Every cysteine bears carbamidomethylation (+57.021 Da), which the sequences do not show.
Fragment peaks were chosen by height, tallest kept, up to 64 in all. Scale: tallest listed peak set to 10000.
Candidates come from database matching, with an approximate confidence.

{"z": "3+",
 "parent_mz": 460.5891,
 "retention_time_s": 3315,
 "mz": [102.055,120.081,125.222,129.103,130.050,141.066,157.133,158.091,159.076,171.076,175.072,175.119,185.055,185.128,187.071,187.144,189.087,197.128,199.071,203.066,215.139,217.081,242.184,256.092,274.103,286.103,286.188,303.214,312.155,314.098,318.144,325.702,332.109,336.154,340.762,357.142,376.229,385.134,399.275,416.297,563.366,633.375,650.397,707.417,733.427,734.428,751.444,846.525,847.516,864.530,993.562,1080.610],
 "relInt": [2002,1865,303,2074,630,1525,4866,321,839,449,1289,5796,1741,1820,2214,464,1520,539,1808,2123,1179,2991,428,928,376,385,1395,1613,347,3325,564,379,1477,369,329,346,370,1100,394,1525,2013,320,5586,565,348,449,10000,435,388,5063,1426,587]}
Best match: IADSELTSFIKR
Est. probability: 0.99
Modified residues: none | Molecular formula: C61H102N16O20 | Precursor error: -0.1 ppm | Bond coverage: 9 of 11 | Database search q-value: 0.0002 | From protein: 30S ribosomal protein S1 (SAMN04488557_0384, A0A1I7MV01) | Protein positions: 481-492 | Observed mass: 1378.745 Da | Order not fixed by the main ion series: I1-A2, S4-E5
Annotation:
Imm-E 102.055
Imm-F 120.081
a2 157.133
y1-NH3 158.091
int. AD-CO 159.076
int. TS-H2O 171.076
int. DS-CO 175.072
y1 175.119
int. DS-H2O 185.055
b2 185.128
int. AD 187.071
int. LT-CO 187.144
int. TS 189.087
int. LT-H2O 197.128
int. SE-H2O 199.071
int. DS 203.066
int. LT 215.139
int. SE 217.081
int. IK 242.184
int. ADS-H2O 256.092
int. ADS 274.103
y2-NH3 286.188
y2 303.214
int. DSE-H2O 314.098
int. TSF-H2O 318.144
y5^2+ 325.702
int. DSE 332.109
int. TSF 336.154
y6^2+ 376.229
y3-NH3 399.275
y3 416.297
y4 563.366
y5-NH3 633.375
y5 650.397
y6 751.444
y7-H2O 846.525
y7 864.530
y9 1080.610

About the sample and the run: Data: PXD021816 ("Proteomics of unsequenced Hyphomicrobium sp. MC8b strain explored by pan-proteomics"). This one is from Hyphomicrobium sp. MC8b. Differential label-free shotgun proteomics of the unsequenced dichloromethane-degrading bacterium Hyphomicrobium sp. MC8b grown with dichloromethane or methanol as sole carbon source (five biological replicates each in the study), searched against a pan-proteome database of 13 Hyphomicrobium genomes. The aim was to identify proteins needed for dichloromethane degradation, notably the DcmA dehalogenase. Digested with trypsin. Recorded on Q Exactive HF.